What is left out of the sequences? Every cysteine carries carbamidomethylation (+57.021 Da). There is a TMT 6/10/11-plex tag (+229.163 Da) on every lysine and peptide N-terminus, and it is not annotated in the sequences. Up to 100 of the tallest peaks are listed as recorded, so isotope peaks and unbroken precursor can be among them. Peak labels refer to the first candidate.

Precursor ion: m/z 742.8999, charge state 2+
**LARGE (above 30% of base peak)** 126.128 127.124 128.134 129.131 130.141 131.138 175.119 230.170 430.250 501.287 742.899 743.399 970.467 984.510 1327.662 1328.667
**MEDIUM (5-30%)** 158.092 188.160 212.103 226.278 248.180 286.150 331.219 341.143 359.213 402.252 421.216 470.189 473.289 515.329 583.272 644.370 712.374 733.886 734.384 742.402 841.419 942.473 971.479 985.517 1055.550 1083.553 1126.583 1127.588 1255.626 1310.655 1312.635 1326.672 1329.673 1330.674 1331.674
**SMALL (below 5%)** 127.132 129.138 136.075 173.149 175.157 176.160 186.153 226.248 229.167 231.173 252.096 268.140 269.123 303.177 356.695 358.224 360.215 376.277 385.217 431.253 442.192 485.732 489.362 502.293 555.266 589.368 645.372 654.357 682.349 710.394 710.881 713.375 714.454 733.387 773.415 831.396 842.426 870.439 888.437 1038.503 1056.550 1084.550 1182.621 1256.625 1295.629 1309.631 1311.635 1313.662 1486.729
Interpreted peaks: [(126.128, "reporter ion"), (127.124, "reporter ion"), (127.132, "reporter ion"), (128.134, "reporter ion"), (129.131, "reporter ion"), (129.138, "reporter ion"), (130.141, "reporter ion"), (131.138, "reporter ion"), (158.092, "y1-NH3"), (175.119, "y1"), (212.103, "internal PN"), (230.170, "cleaved tag"), (231.173, "cleaved tag 13C"), (286.150, "y2-NH3"), (303.177, "y2"), (331.219, "a1"), (341.143, "internal PNE"), (359.213, "b1"), (360.215, "b1 13C"), (385.217, "y3-NH3"), (430.250, "b2"), (431.253, "b2 13C"), (470.189, "internal PNEE"), (473.289, "a3"), (501.287, "b3"), (502.293, "b3 13C"), (515.329, "y4"), (583.272, "internal PNEEL"), (644.370, "y5"), (645.372, "y5 13C"), (712.374, "b5"), (713.375, "b5 13C"), (733.886, "prec-H2O^2"), (734.384, "prec-NH3^2"), (742.899, "prec^2"), (743.399, "prec^2 13C"), (773.415, "y6"), (841.419, "b6"), (842.426, "b6 13C"), (870.439, "y7-NH3"), (942.473, "a7"), (970.467, "b7"), (984.510, "y8"), (985.517, "y8 13C"), (1055.550, "y9"), (1056.550, "y9 13C"), (1083.553, "b8"), (1084.550, "b8 13C"), (1126.583, "y10"), (1127.588, "y10 13C"), (1182.621, "b9")]
Proposed peptides:
1. EAAPNEELVQR - 99%
Share of listed intensity explained: 75%
Backbone bonds with an ion: 9 of 10
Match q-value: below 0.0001
Protein: tRNA-splicing endonuclease subunit Sen2 (TSEN2, Q8NCE0)
Protein positions: 271-281
Protein's organism: Homo sapiens
Precursor neutral mass: 1483.785 Da
Order not shown by the fragments: P4-N5

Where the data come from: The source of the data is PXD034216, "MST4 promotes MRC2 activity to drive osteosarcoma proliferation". Sample: Homo sapiens. Sample conditions: strain: SaOS-2; material: osteosarcoma cells; tmt mix: MST4 overexpression and empty vector control, three replicates each. Proteins were digested with trypsin. Acquisition details: instrument Orbitrap Fusion, fragmentation HCD.